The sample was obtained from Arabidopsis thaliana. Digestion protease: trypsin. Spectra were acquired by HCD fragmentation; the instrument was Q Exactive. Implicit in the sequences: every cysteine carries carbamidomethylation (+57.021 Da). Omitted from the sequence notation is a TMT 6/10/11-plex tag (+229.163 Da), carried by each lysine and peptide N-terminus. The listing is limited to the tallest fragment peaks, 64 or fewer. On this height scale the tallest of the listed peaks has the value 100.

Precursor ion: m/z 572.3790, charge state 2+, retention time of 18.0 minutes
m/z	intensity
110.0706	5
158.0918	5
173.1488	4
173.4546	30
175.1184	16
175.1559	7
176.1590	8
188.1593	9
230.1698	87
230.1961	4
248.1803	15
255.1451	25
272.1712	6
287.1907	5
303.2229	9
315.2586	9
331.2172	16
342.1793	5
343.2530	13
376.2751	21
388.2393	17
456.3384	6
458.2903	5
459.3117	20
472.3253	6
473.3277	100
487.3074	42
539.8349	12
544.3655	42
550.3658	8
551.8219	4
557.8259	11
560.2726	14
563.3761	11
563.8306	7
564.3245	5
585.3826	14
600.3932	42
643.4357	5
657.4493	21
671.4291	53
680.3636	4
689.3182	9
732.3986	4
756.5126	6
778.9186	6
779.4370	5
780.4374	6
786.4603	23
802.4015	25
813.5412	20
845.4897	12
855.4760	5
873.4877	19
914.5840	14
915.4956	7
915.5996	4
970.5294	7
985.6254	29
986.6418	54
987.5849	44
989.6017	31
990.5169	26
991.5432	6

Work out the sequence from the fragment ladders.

The precursor, m/z 572.3790 with charge state 2+, has neutral mass 1142.743 Da.

y ladder as read from the C-terminus, with water plus a proton (19.018) as the base:
y1 376.2751: +357.2573 = K(+229.16)
y2 473.3277: +97.0526 = P
y3 544.3655: +71.0378 = A
y4 657.4493: +113.0838 = L/I
y5 756.5126: +99.0633 = V
y6 813.5412: +57.0286 = G
Spacing between the final y ion and MH+: 330.21 = T with the terminal +229.16

b-ion series, N-terminus onward, starting at 1.007 (a proton):
b1 331.2172: +330.2099 = T with the terminal +229.16
b2 388.2393: +57.0221 = G
b3 487.3074: +99.0681 = V
b4 600.3932: +113.0858 = L/I
b5 671.4291: +71.0359 = A
MH+ minus water minus the last b ion: 454.31 = a mass that would fit K(+229.16) + P

The matched peptide reads TGVIAPK and has a calculated mass of 1142.743 Da. Caveat: nothing in these steps tells L from I.

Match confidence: firm, 99%
Ion assignments:
230.17	whole tag
303.22	a1
331.22	b1
376.28	y1
388.24	b2
459.31	a3
473.33	y2
487.31	b3
544.37	y3
563.38	precursor-H2O^2
600.39	b4
643.44	a5
657.45	y4
671.43	b5
756.51	y5
813.54	y6